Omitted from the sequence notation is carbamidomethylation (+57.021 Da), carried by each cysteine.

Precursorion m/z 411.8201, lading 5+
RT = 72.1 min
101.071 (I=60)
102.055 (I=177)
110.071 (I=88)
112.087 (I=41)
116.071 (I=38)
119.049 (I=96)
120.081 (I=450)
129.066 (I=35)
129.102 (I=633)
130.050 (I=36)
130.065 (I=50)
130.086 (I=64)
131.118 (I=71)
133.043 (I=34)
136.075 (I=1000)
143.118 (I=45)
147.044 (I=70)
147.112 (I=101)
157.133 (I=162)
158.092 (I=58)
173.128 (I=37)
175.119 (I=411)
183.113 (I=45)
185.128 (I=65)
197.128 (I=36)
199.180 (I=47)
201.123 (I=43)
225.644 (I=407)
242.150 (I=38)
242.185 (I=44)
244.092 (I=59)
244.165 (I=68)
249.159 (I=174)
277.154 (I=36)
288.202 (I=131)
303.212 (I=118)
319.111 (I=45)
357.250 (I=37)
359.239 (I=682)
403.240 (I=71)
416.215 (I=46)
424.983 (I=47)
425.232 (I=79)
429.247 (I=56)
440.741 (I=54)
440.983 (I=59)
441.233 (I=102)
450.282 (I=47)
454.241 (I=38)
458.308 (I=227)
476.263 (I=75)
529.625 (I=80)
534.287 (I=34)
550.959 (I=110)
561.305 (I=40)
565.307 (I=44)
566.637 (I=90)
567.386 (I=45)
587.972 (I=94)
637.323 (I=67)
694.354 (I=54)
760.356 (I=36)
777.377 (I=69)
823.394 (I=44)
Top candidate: YLQSVRPLM[Oxidation]KEEDFKR
Certainty: 99%
Mods: oxidation on M9 | Calculated mass: 2054.0619 Da | Backbone bonds with an ion: 8 of 15 | From protein: Carnitine O-palmitoyltransferase 1, liver isoform (CPT1A, P50416) | Protein's organism: Homo sapiens | Measured neutral mass: 2054.064 Da | Residues the ladder does not order: Y1-L2, S4-K10
Labelled peaks: 175.119 -> y1, 303.212 -> y2, 450.282 -> y3, 225.644 -> y3²⁺, 565.307 -> y4, 694.354 -> y5, 823.394 -> y6, 550.959 -> y13³⁺, 277.154 -> b2, 158.092 -> y1-NH3, 249.159 -> a2, 101.071 -> Imm-Q, 102.055 -> Imm-E, 112.087 -> Imm-R-NH3, 120.081 -> Imm-F, 136.075 -> Imm-Y

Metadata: Sample species: Homo sapiens. The protein sample was treated with trypsin for digestion. Precursors were fragmented using HCD.